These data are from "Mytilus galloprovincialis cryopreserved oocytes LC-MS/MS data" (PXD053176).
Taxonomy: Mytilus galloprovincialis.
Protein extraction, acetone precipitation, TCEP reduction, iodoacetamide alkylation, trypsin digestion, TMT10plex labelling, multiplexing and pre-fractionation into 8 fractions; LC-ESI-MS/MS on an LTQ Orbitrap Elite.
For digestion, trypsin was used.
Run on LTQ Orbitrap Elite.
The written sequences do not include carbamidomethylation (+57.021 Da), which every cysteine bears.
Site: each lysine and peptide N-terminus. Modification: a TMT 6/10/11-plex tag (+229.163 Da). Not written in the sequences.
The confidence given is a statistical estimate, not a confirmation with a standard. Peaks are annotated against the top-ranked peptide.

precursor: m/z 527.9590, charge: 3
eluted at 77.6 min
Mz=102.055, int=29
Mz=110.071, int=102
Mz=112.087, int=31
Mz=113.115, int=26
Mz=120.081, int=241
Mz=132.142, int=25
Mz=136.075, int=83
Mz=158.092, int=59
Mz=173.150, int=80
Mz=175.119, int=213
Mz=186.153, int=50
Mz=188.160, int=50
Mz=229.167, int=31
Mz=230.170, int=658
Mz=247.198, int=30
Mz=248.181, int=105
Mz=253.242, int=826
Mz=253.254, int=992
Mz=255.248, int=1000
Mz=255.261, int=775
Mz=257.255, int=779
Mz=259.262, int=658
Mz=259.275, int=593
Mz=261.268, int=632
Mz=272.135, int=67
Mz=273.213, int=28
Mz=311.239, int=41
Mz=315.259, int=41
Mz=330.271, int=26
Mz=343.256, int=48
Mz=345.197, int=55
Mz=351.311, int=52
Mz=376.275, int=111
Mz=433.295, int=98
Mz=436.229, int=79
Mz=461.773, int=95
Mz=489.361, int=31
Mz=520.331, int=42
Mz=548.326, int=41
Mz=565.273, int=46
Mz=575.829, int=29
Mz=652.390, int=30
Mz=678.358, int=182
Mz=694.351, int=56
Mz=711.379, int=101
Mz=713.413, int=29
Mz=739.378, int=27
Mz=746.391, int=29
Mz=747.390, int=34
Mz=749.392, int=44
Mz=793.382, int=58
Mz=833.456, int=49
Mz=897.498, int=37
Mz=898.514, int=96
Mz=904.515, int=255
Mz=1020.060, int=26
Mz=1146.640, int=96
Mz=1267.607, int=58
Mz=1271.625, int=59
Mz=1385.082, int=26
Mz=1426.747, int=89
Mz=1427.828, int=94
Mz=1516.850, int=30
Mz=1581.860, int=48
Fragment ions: 230.17: cleaved tag; 904.52: b4; 120.08: immonium F; 175.12: y1; 678.36: y5; 1146.64: b6; 436.23: y3; 272.14: y2-NH3; 158.09: y1-NH3; 793.38: y6; 1581.86: p; 565.27: y4; 112.09: immonium R-NH3; 102.06: immonium E
Candidates, best first:
#1 SKDDIEFNR | 90%
Molecular formula: C63[13C]8H114N16[15N]2O22
Error: -0.8 ppm
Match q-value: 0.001
Protein: Endothelin-converting enzyme 1 (MGAL_10B047999, A0A8B6EW32)
Residues: 357-365
Neutral mass: 1580.855 Da
Residues whose order the peaks leave open: S1-D3, F7-N8